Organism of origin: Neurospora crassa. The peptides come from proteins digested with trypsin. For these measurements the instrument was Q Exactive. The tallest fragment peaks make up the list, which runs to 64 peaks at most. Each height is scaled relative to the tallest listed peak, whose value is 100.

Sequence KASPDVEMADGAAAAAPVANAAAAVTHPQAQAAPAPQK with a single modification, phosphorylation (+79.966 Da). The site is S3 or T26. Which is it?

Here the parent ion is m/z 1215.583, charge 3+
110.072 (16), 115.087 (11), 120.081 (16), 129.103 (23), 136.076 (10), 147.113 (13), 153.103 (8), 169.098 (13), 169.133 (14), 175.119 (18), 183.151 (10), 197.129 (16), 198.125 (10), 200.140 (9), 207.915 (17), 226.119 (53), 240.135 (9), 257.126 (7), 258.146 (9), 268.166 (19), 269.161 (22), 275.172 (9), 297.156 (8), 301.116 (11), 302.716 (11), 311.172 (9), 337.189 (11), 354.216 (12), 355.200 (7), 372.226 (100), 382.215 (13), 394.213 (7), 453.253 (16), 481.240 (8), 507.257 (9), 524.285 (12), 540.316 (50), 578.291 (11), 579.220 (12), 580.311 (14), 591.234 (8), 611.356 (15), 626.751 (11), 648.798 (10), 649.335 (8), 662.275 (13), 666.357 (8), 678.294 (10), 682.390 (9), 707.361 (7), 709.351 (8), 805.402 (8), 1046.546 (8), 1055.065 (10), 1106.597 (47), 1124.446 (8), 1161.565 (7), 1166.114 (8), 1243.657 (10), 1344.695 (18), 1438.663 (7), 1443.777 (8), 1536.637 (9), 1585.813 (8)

S3 is the site: KAS(ph)PDVEMADGAAAAAPVANAAAAVTHPQAQAAPAPQK. What is seen for b5 at 579.220, b13++ at 662.275 and y13 at 1344.695 fits S3 and does not fit T26.

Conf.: 90%
Peaks accounted for:
147.113	y1
275.172	y2
372.226	y3
540.316	y5
611.356	y6
682.390	y7
1106.597	y11
1243.657	y12
1344.695	y13
1443.777	y14
1055.065	y22++
200.140	b2
579.220	b5
678.294	b6
1124.446	b10
591.234	b11++
626.751	b12++
662.275	b13++
1536.637	b16
129.103	y1-H2O
258.146	y2-NH3
354.216	y3-H2O
355.200	y3-NH3
1046.546	y22-NH3++
269.161	b3-H3PO4
481.240	b5-H3PO4
580.311	b6-H3PO4
709.351	b7-H3PO4
648.798	b14-H3PO4++
1438.663	b16-H3PO4
169.098	internal AP
169.133	internal PV-CO
197.129	internal PV
198.125	internal PQ-CO
226.119	internal PQ
240.135	internal AAP
257.126	internal ANA
268.166	internal APV
297.156	internal PQA
311.172	internal AAAP
337.189	internal APAP
524.285	internal PVANAA
110.072	immonium H